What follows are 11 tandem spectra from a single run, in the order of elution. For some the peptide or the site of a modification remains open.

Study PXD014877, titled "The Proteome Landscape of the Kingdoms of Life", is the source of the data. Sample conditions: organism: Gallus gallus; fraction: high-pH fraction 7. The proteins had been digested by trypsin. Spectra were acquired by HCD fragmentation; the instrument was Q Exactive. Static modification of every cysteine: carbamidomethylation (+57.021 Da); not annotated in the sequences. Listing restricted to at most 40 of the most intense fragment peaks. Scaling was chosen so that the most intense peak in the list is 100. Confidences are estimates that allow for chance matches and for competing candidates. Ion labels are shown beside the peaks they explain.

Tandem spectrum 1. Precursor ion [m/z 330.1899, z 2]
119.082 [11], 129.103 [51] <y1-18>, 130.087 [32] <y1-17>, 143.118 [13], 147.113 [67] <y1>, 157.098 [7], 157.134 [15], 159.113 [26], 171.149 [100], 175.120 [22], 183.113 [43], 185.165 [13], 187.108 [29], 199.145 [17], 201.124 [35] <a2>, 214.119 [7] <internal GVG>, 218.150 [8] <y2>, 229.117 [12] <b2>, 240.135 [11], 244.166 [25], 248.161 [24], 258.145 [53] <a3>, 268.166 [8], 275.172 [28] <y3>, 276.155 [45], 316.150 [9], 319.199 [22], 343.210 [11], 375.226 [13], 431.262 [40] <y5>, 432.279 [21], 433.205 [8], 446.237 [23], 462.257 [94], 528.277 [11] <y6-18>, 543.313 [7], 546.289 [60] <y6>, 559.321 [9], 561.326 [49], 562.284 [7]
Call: LDGVGAK
ID confidence: 85%
Other candidates: something unlisted [15%]
Formula: C28H50N8O10; Backbone bonds with an ion: 5 of 6

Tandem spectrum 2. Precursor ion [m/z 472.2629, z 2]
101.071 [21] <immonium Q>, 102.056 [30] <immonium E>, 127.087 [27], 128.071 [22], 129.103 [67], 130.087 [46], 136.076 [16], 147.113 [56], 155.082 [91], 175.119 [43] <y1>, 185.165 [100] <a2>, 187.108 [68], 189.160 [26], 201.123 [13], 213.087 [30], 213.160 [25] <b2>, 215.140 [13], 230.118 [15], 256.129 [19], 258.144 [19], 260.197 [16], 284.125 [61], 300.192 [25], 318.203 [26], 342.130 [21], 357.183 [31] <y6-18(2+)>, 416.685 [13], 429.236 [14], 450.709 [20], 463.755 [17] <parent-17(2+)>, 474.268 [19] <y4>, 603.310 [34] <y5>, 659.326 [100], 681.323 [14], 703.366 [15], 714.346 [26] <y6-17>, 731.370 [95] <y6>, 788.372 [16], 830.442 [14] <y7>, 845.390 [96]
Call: LVQEEAVR
ID confidence: 90%
Formula: C40H70N12O14; Backbone bonds with an ion: 5 of 7; Protein match: Centrosomal protein of 97 kDa (CEP97, A0A8V0XK50)

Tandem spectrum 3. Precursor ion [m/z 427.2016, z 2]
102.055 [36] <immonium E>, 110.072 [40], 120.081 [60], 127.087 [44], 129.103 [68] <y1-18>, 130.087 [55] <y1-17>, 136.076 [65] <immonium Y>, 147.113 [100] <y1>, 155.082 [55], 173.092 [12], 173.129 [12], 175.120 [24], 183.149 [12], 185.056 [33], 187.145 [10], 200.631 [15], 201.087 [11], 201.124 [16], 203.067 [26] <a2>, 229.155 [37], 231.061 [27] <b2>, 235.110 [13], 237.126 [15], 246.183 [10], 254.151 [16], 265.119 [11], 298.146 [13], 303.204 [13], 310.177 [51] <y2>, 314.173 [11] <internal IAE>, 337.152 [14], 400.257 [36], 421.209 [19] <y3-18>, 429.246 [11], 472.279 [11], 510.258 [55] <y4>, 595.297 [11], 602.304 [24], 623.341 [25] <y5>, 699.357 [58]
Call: DDIAEYK
ID confidence: 80%
Other candidates: something unlisted [20%]

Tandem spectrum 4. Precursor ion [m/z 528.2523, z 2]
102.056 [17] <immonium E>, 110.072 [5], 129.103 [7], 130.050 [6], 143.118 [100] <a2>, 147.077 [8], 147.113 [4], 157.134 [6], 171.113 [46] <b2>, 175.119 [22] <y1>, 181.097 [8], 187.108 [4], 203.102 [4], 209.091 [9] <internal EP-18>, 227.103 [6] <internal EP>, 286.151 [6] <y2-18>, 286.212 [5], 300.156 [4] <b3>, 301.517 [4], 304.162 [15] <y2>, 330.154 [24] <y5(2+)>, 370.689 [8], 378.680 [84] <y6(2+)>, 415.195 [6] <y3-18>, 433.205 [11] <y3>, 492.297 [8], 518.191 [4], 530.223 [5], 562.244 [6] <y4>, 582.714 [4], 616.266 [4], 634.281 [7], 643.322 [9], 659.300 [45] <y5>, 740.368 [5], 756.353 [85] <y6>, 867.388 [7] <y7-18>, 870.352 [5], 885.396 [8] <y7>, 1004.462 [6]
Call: GLEPPEEER
ID confidence: 99%
Formula: C44H70N12O18; Backbone bonds with an ion: 7 of 8; Protein match: DNA (cytosine-5)-methyltransferase 3A (DNMT3A, Q4W5Z4)

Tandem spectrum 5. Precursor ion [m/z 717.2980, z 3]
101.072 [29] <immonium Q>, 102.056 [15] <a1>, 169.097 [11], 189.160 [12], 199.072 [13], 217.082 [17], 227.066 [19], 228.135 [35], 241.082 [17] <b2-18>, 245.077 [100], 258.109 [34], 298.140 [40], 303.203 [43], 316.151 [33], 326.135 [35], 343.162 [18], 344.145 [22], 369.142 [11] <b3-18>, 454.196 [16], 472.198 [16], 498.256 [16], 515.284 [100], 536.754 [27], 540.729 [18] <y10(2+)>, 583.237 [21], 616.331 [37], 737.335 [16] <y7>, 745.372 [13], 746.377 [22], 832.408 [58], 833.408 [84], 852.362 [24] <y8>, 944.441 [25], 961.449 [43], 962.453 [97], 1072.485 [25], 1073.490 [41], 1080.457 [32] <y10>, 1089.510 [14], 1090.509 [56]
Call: EEQTPNEQNPMDSSSAEEK
ID confidence: 60%
Other candidates: something unlisted [40%]

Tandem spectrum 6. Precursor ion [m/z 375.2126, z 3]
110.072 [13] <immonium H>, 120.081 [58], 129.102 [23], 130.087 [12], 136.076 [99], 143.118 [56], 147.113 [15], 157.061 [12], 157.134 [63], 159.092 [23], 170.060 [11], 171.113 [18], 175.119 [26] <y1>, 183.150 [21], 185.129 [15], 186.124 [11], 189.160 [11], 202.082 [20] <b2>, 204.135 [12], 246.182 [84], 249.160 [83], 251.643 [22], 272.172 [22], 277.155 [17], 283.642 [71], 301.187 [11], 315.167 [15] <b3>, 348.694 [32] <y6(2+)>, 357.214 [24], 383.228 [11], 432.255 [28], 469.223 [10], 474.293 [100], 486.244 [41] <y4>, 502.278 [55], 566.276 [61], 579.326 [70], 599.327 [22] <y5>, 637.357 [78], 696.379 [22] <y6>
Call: SNLIPLSSHR
ID confidence: 90%
Formula: C48H82N16O15; Backbone bonds with an ion: 6 of 9; Protein match: Histone deacetylase complex subunit SAP130 (SAP130, Q5F3U0)

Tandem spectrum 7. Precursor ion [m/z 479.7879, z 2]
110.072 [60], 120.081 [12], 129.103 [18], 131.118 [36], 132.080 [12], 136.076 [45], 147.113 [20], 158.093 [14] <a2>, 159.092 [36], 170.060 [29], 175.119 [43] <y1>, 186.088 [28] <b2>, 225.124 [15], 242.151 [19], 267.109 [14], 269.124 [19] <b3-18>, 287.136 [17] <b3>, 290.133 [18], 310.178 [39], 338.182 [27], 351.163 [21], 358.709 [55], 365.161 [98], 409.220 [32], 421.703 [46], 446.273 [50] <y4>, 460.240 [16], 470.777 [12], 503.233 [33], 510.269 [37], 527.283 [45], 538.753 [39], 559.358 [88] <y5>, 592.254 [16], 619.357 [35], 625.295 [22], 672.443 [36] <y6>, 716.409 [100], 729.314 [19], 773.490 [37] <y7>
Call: ANTLLTGLR
ID confidence: 95%
Formula: C41H75N13O13; Backbone bonds with an ion: 5 of 8; Protein match: Chromodomain-helicase-DNA-binding protein 1-like (CHD1L, A0A8V1A5B5)
Likely also present: HEMPPHIYAITDTAYR (4+, m/z 479.48): b2 (267.109) | y2 (338.182) | y3 (409.220) | y4 (510.269) | b5 (592.254) | y5 (625.295) | b6 (729.314)

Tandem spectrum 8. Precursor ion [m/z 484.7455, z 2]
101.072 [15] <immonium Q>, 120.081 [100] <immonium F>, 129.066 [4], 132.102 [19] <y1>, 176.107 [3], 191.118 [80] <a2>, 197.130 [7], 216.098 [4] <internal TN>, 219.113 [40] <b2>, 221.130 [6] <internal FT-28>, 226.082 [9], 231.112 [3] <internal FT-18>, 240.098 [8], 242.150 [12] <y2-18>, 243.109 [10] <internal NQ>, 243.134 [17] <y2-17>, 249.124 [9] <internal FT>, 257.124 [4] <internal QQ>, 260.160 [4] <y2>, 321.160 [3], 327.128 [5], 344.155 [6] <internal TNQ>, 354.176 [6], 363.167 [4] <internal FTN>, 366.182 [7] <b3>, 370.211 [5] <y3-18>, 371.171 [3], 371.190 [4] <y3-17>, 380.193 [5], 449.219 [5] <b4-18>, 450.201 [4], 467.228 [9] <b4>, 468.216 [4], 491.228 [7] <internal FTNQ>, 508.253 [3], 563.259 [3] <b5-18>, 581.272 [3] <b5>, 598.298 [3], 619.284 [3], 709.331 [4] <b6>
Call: AFFTNQQL
ID confidence: 90%
Formula: C45H65N11O13; Backbone bonds with an ion: 6 of 7; Protein match: Ferrochelatase, mitochondrial (FECH, O42479)

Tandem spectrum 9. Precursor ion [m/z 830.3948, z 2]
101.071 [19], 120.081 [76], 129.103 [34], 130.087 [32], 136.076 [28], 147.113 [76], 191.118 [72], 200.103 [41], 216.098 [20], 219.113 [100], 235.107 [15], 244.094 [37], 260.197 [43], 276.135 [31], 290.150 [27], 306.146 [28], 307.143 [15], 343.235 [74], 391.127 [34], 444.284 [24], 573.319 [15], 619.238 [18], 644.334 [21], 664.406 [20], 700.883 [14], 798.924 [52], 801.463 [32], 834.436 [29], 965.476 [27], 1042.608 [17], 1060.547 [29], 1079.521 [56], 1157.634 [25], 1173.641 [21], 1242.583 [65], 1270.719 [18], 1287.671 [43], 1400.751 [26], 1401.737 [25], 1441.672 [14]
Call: unassigned

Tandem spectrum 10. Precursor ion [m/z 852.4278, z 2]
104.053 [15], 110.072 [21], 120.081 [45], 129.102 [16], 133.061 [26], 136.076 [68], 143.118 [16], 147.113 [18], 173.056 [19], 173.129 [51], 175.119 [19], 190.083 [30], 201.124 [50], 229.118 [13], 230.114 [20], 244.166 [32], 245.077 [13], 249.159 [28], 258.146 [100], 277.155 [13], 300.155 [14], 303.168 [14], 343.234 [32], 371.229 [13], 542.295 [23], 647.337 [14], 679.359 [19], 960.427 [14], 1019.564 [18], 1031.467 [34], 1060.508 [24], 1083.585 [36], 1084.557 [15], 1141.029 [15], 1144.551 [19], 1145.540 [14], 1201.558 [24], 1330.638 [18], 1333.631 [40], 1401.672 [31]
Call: no confident match

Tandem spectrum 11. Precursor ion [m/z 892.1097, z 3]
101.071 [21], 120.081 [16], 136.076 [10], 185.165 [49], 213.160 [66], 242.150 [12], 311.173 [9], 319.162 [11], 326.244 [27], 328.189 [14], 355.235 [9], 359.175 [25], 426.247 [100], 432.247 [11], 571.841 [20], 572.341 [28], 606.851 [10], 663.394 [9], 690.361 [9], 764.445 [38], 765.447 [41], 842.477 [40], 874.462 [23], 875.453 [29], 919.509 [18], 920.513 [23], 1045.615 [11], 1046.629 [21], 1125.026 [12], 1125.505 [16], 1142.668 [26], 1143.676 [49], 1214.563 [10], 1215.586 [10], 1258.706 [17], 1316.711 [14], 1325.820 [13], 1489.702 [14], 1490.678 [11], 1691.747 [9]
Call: unknown